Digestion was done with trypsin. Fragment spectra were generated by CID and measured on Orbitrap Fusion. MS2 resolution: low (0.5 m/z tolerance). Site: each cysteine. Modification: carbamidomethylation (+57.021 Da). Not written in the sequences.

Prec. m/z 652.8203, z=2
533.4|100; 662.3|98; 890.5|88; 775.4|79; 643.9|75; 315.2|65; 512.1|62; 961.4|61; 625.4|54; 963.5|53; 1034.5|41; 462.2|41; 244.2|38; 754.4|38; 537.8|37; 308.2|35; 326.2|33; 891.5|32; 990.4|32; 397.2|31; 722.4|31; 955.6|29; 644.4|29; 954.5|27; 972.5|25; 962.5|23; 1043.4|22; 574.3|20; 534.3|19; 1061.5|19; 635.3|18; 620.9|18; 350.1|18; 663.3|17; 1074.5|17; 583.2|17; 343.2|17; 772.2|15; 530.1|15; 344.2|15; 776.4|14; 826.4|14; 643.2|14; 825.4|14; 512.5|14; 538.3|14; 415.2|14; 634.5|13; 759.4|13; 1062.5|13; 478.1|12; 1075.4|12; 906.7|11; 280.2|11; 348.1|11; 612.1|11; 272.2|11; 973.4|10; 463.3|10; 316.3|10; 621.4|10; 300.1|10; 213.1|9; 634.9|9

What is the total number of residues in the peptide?
The peptide is 12 residues long.

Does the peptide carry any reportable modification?
Yes, list oxidation on M9.

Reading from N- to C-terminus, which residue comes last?
Lysine, written K.

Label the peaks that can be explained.
244.2,y2
315.2,y3
462.2,y4
533.4,y5
662.3,y6
775.4,y7
890.5,y8
961.4,y9
1074.5,y10
537.8,y10++
344.2,b3
415.2,b4
530.1,b5
990.4,b9
1061.5,b10
213.1,b2-H2O
326.2,b3-H2O
397.2,b4-H2O
754.4,b7-H2O
825.4,b8-H2O
972.5,b9-H2O
1043.4,b10-H2O
643.9,parent-H2O++
463.3,y4 iso1
534.3,y5 iso1
663.3,y6 iso1
776.4,y7 iso1
891.5,y8 iso1
962.5,y9 iso1
973.4,b9-H2O iso1
1062.5,b10 iso1
1075.4,y10 iso1

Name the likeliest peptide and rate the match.
ETIADLEAM(ox)APK, 0.99

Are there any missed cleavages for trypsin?
No site was missed.

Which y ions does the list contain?
y2, y3, y4, y5, y6, y7, y8, y9 and y10.

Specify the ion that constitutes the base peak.
The signal at m/z 533.4 corresponds to y5, namely the last 5 residues (AMAPK), charge 1+.